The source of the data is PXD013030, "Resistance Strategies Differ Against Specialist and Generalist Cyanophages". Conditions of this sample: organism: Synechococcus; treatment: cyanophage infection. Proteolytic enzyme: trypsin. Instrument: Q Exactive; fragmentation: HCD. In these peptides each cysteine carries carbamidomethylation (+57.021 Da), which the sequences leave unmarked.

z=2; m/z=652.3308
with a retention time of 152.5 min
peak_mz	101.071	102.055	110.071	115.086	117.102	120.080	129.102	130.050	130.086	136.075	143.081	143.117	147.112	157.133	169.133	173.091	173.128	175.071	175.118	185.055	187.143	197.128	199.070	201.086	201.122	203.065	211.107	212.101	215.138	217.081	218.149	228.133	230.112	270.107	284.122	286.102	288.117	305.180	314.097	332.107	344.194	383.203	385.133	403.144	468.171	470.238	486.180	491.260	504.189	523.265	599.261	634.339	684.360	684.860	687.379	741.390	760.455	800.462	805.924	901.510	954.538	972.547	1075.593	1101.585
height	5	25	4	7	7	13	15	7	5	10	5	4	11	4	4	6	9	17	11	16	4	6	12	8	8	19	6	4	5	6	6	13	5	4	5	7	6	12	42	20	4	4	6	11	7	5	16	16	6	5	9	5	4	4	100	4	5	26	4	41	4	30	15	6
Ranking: {"DSEATLPVWSAK": "confident"}
Mods: none
Molecular formula: C58H90N14O20
Error: +1.1 ppm
Intensity explained: 75%
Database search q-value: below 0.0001
Neutral mass: 1302.647 Da
Stretches of unproven order: D1-S2, P7-V8
Matched peaks: 147.112: y1 +K, 218.149: y2 +A, 305.180: y3 +S, 491.260: y4 +W, 687.379: y6 +PV, 344.194: y6++, 800.462: y7 +L, 901.510: y8 +T, 972.547: y9 +A, 1101.585: y10 +E, 203.065: b2 +DS, 332.107: b3 +E, 403.144: b4 +A, 504.189: b5 +T, 129.102: y1-H2O, 130.086: y1-NH3, 201.122: y2-NH3, 954.538: y9-H2O, 185.055: b2-H2O, 314.097: b3-H2O, 385.133: b4-H2O, 486.180: b5-H2O, 599.261: b6-H2O, 175.071: a2, 169.133: internal PV-CO, 173.091: internal AT, 187.143: internal TL-CO, 197.128: internal PV, 199.070: internal SE-H2O, 201.086: internal EA, 215.138: internal TL, 217.081: internal SE, 270.107: internal SEA-H2O, 288.117: internal SEA, 383.203: internal PVW, 470.238: internal PVWS, 102.055: imm(E)